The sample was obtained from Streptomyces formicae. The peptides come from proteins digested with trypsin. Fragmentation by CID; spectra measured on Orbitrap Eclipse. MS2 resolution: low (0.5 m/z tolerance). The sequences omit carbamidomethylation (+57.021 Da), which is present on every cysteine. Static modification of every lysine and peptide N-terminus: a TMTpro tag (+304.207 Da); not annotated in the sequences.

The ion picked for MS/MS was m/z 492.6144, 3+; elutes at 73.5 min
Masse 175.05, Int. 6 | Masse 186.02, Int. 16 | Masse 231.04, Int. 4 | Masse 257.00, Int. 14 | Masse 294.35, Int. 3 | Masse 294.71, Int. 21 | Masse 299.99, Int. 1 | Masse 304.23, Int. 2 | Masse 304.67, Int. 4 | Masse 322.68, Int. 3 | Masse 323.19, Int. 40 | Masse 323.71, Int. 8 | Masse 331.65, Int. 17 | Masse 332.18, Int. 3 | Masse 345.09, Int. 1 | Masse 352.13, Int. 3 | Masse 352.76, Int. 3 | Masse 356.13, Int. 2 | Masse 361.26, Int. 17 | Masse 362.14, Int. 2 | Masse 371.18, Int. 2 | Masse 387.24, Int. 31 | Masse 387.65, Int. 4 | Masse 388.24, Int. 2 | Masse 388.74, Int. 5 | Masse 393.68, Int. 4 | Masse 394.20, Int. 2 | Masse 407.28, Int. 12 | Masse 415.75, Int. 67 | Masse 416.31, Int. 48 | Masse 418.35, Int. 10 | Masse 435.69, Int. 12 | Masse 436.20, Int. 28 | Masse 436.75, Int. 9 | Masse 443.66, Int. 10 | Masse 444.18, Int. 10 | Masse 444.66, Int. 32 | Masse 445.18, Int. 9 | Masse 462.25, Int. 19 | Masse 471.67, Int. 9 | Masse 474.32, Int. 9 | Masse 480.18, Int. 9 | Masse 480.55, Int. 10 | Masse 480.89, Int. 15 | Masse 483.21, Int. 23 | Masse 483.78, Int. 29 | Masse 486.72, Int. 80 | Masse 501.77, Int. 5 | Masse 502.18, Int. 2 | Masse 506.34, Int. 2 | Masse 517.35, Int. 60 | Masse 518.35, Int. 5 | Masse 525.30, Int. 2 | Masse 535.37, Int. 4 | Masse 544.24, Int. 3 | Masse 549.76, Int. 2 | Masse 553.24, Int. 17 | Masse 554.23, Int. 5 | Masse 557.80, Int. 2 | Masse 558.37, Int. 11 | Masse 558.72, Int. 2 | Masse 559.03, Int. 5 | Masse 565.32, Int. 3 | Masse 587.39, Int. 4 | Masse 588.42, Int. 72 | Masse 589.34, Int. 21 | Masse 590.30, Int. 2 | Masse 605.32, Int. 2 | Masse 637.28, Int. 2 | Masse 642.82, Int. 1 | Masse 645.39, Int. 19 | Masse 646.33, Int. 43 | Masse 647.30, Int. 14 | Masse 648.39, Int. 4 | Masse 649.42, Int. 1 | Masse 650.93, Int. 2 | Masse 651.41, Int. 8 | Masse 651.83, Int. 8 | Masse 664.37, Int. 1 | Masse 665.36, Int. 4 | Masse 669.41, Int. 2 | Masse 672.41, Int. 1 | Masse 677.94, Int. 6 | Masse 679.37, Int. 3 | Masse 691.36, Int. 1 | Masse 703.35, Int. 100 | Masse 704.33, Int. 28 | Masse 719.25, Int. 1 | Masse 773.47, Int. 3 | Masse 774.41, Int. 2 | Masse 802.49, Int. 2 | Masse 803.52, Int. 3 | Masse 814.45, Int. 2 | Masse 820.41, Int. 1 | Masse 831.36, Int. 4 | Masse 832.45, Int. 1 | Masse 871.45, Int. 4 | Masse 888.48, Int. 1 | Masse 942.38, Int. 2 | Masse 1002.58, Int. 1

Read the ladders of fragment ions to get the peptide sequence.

The precursor has m/z 492.6144 and charge 3+, which gives a neutral mass of 1474.821 Da.

y ions read from the C-terminal end; the starting point is water plus a proton (19.018):
y1 175.05: +156.03 = R
y2 361.26: +186.21 = W
y3 474.32: +113.06 = L/I
y4 589.34: +115.02 = D
y5 646.33: +56.99 = G
y6 703.35: +57.02 = G
y7 831.36: +128.01 = Q
y8 888.48: +57.12 = G
What is left from the last y ion to MH+: 587.35 = a gap that may be P + W, after taking off the terminal +304.21 (this step gives no order)

b ladder (N-terminus first), start = proton (1.007):
b1 418.35: +417.34 = L/I with the terminal +304.21
b2 517.35: +99.00 = V
b3 588.42: +71.07 = A
b4 645.39: +56.97 = G
b5 773.47: +128.08 = Q
b? 1002.58: +229.11 = a gap that may be D + N, or Q + T (this step gives no order)
Last b ion to MH+ minus water: 455.24 = an unassigned stretch

The matching sequence is LVAGQGGDLWR, which has a calculated mass of 1474.822 Da. These steps cannot tell L from I.

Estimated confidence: very strong
Peak annotations: {"175.05": "y1", "323.71": "y5 2+", "352.13": "y6 2+", "361.26": "y2", "362.14": "y2 iso1", "387.24": "b5 2+", "415.75": "b6 2+", "418.35": "b1", "444.18": "b7 2+", "474.32": "y3", "480.55": "y9 2+", "486.72": "parent-H2O 3+", "501.77": "b8 2+", "517.35": "b2", "518.35": "b2 iso1", "558.37": "b9 2+", "588.42": "b3", "589.34": "y4", "590.30": "y4 iso1", "645.39": "b4", "646.33": "y5", "647.30": "y5 iso1", "651.83": "b10 2+", "703.35": "y6", "704.33": "y6 iso1", "773.47": "b5", "774.41": "b5 iso1", "831.36": "y7", "832.45": "y7 iso1", "871.45": "y8-NH3", "888.48": "y8", "1002.58": "b8"}